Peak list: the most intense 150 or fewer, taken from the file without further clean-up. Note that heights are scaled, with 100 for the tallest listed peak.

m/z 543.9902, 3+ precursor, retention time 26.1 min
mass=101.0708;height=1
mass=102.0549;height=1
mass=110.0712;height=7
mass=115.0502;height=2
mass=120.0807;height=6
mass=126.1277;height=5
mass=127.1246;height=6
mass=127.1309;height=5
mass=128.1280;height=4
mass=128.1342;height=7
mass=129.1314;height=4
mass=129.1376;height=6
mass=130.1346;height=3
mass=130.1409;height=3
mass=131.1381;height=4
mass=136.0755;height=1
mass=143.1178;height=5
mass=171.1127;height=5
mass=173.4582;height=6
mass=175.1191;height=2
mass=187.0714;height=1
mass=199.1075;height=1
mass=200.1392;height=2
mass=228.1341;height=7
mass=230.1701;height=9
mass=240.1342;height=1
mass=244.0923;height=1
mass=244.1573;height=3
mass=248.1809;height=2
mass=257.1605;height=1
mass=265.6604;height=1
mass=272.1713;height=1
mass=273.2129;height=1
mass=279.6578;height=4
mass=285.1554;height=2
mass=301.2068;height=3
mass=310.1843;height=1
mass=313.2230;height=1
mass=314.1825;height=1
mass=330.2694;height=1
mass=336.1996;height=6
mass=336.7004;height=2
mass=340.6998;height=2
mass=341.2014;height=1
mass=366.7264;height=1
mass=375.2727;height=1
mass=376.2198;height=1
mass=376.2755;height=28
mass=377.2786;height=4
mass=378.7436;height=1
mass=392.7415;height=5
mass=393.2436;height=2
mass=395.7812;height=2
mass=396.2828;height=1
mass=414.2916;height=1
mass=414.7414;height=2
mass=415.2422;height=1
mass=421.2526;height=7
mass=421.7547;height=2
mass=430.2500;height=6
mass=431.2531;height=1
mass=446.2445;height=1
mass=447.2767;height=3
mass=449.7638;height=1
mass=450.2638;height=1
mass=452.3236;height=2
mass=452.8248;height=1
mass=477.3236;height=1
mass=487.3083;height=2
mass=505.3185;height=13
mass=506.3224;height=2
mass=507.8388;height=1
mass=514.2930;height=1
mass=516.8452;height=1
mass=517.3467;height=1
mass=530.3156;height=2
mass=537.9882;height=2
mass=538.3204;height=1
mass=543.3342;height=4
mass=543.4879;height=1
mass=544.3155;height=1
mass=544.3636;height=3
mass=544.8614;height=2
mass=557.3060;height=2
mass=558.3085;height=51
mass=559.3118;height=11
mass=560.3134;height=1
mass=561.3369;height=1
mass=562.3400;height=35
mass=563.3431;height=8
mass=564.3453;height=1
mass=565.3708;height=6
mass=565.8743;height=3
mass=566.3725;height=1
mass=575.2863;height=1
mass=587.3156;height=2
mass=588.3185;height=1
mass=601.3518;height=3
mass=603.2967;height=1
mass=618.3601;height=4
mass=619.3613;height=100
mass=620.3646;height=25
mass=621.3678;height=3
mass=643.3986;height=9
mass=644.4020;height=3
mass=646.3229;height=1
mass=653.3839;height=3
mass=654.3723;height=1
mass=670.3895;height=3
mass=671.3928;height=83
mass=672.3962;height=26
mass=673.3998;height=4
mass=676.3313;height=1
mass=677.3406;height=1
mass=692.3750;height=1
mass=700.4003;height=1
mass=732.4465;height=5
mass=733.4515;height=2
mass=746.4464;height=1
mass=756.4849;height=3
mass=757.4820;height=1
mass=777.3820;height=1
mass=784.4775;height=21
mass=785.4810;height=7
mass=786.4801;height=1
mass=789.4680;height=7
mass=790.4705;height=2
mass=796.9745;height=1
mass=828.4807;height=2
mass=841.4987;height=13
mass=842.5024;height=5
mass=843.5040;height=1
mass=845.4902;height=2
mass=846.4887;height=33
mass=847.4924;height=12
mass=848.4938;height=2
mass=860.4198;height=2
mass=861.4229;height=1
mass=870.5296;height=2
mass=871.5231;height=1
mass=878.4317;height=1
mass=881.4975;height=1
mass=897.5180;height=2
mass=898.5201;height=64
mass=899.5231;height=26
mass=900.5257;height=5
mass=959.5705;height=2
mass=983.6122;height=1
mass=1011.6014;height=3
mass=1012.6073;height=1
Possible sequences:
* (+229.16)-AEQLIGGLGGEK(+229.16) | 99%
PTMs: a TMT 6/10/11-plex tag on the N-terminus and a TMT 6/10/11-plex tag on K12
Chemical formula: C66[13C]8H126N16[15N]2O22
Error: -0.9 ppm
Backbone bonds with an ion: 11 of 11
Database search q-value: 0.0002
Precursor neutral mass: 1628.949 Da
Peak identities: immonium Q = 101.0708, immonium E = 102.0549, int GG = 115.0502, tag reporter = 126.1277, tag reporter = 127.1246, tag reporter = 127.1309, tag reporter = 128.1280, tag reporter = 128.1342, tag reporter = 129.1314, tag reporter = 129.1376, tag reporter = 130.1346, tag reporter = 130.1409, tag reporter = 131.1381, int IG-CO = 143.1178, int IG = 171.1127, int GE = 187.0714, int IGG = 228.1341, cleaved tag = 230.1701, int GGE = 244.0923, y2-H2O 2+ = 244.1573, a1 = 273.2129, int GGLG = 285.1554, b1 = 301.2068, y4 2+ = 310.1843, y5 2+ = 366.7264, y1 = 376.2755, y1 M+1 = 377.2786, y7-H2O 2+ = 414.7414, y7-H2O 2+ M+1 = 415.2422, b2 = 430.2500, b2 M+1 = 431.2531, y2-H2O = 487.3083, y2 = 505.3185, y2 M+1 = 506.3224, a3 = 530.3156, prec-H2O 3+ = 537.9882, prec-H2O 3+ M+1 = 538.3204, b3 = 558.3085, b3 M+1 = 559.3118, b3 M+2 = 560.3134, y3 = 562.3400, y3 M+1 = 563.3431, y3 M+2 = 564.3453, y4-H2O = 601.3518, y4 = 619.3613, y4 M+1 = 620.3646, y4 M+2 = 621.3678, a4 = 643.3986, a4 M+1 = 644.4020, b4-H2O = 653.3839, b4-NH3 = 654.3723, b4 = 671.3928, b4 M+1 = 672.3962, b4 M+2 = 673.3998, y5 = 732.4465, y5 M+1 = 733.4515, a5 = 756.4849, a5 M+1 = 757.4820, b5 = 784.4775, b5 M+1 = 785.4810, b5 M+2 = 786.4801, y6 = 789.4680, y6 M+1 = 790.4705, y7-H2O = 828.4807, b6 = 841.4987, b6 M+1 = 842.5024, b6 M+2 = 843.5040, y7 = 846.4887, y7 M+1 = 847.4924, y7 M+2 = 848.4938, a7 = 870.5296, b7-NH3 = 881.4975, b7 = 898.5201, b7 M+1 = 899.5231, b7 M+2 = 900.5257, y8 = 959.5705, a8 = 983.6122, b8 = 1011.6014, b8 M+1 = 1012.6073

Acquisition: The sample was prepared from Homo sapiens. The sample: material: sperm from semen; clinical group: normal. Digestion protease: trypsin. Tandem mass spectra were obtained on Orbitrap Fusion by means of HCD fragmentation.